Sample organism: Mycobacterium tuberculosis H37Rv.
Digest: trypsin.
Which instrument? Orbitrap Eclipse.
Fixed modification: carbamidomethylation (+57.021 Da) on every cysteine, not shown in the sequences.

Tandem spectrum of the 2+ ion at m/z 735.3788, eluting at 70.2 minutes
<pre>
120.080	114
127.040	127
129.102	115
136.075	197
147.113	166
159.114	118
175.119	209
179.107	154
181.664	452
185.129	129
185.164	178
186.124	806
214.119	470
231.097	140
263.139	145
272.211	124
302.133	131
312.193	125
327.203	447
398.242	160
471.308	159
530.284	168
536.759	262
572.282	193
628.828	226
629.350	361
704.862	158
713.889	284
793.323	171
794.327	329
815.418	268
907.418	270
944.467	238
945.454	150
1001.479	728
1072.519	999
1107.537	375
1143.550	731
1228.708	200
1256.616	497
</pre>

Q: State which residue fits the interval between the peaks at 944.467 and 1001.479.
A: Gap 57.012: glycine (G), residue mass 57.021.

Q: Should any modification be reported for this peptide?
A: Negative.

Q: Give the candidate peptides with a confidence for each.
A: NVLAAGEADVHFAR
Confidence: 99%
Competing matches: nothing close

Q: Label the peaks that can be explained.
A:
120.080: Imm-F
175.119: y1
185.129: internal LA
186.124: a2
214.119: b2
327.203: b3
398.242: b4
530.284: y4
536.759: y10^2
572.282: y11^2
628.828: y12^2
629.350: y5
815.418: y7
944.467: y8
1001.479: y9
1072.519: y10
1143.550: y11

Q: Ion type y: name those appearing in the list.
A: y1, y4, y5, y7, y8, y9, y10, y11 and y12.